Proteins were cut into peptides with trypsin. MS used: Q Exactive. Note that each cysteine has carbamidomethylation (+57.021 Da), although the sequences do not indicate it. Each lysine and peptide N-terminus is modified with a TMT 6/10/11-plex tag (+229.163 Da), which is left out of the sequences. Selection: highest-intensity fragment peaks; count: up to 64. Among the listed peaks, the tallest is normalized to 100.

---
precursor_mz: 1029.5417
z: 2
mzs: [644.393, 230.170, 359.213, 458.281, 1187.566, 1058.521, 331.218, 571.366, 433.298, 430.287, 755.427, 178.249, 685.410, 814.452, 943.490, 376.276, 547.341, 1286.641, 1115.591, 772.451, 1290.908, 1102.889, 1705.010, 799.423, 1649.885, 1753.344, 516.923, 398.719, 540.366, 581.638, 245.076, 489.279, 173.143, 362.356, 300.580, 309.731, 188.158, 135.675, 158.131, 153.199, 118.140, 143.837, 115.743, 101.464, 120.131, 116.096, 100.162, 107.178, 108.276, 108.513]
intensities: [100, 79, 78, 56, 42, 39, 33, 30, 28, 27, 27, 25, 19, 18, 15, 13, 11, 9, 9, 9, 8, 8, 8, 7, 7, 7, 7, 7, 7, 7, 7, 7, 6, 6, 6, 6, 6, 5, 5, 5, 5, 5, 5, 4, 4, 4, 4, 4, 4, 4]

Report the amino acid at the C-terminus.
Lysine (K)

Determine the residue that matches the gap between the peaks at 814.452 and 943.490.
The gap is 129.038, which matches glutamate (E), residue mass 129.043.

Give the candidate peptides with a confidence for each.
EVLNEEDEVQPNGK
How sure: 0.99

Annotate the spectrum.
cleaved tag at 230.170; internal ED at 245.076; a1 at 331.218; b1 at 359.213; y1 at 376.276; a2 at 430.287; y2 at 433.298; b2 at 458.281; y3 at 547.341; b3 at 571.366; y4 at 644.393; b4 at 685.410; y5-NH3 at 755.427; y5 at 772.451; b5 at 814.452; b6 at 943.490; b7 at 1058.521; y8 at 1115.591; b8 at 1187.566; b9 at 1286.641